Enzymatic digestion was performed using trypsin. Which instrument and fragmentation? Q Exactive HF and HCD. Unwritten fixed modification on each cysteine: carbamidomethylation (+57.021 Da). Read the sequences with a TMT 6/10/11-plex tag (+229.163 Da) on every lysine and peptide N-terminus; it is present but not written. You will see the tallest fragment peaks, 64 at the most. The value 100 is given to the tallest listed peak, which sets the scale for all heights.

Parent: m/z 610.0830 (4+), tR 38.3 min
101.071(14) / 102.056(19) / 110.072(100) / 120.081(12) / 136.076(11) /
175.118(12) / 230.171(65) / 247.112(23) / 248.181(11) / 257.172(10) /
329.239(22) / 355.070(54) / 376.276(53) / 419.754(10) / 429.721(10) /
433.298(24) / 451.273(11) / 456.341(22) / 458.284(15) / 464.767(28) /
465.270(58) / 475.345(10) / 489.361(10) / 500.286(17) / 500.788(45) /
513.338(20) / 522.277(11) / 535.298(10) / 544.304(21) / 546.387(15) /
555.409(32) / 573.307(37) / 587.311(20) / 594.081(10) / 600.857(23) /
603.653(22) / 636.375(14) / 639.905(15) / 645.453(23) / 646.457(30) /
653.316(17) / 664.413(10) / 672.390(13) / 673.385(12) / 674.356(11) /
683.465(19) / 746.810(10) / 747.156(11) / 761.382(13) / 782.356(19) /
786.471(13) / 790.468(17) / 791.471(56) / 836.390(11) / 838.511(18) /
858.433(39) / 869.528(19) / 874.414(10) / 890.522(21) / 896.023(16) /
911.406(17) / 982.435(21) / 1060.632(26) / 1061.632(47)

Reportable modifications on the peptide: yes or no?
Yes (oxidation on M8).

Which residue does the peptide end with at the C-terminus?
It is lysine (K).

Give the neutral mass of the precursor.
In daltons, 2436.303, from (m/z − 1.00728) × 4.

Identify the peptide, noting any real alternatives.
- EYMEEAIM(ox)KPLDHK - 0.99

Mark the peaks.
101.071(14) none / 102.056(19) imm(E) / 110.072(100) imm(H) / 120.081(12) none / 136.076(11) imm(Y) /
175.118(12) none / 230.171(65) intact tag / 247.112(23) none / 248.181(11) none / 257.172(10) y2++ /
329.239(22) none / 355.070(54) none / 376.276(53) y1 / 419.754(10) y5++ / 429.721(10) none /
433.298(24) none / 451.273(11) none / 456.341(22) none / 458.284(15) none / 464.767(28) none /
465.270(58) none / 475.345(10) none / 489.361(10) none / 500.286(17) none / 500.788(45) none /
513.338(20) y2 / 522.277(11) b2 / 535.298(10) none / 544.304(21) none / 546.387(15) none /
555.409(32) none / 573.307(37) none / 587.311(20) none / 594.081(10) precursor-CH4SO++++ / 600.857(23) none /
603.653(22) none / 636.375(14) none / 639.905(15) none / 645.453(23) none / 646.457(30) none /
653.316(17) b3 / 664.413(10) none / 672.390(13) none / 673.385(12) none / 674.356(11) none /
683.465(19) none / 746.810(10) none / 747.156(11) none / 761.382(13) none / 782.356(19) b4 /
786.471(13) none / 790.468(17) none / 791.471(56) none / 836.390(11) none / 838.511(18) y5 /
858.433(39) none / 869.528(19) none / 874.414(10) none / 890.522(21) none / 896.023(16) none /
911.406(17) b5 / 982.435(21) b6 / 1060.632(26) none / 1061.632(47) none

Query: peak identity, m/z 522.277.
Assignment for m/z 522.277: b2, i.e. the first 2 residues (EY), charge 1+.

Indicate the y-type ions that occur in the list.
y1, y2 and y5.

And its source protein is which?
6-pyruvoyl tetrahydrobiopterin synthase (Pts, P27213), residues 77 to 90.

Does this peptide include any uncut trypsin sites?
None present.